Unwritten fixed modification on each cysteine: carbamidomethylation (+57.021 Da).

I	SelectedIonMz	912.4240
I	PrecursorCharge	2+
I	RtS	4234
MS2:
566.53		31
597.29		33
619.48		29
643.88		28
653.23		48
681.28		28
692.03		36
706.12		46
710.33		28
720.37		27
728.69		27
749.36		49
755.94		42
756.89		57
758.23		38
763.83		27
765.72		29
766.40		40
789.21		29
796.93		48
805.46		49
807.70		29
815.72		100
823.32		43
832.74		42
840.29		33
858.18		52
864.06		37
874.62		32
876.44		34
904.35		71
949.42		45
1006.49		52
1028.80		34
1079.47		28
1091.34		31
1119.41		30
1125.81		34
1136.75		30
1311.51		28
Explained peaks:
ion	m/z
y12	949.42
y13	1006.49
y14	1119.41
First choice: LQNYGELGPGTTGASSSGAG
Confidence: tentative, 60%
Close rivals: none

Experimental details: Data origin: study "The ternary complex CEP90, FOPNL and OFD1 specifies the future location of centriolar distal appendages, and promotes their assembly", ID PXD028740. Biological source: Homo sapiens. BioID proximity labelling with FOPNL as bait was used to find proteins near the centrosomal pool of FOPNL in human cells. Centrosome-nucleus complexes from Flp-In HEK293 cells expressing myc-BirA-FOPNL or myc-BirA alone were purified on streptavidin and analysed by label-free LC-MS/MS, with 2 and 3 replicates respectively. Digestion of the proteins employed trypsin. Instrument: Orbitrap Fusion; fragmentation: CID. MS2 resolution: low (0.5 m/z tolerance).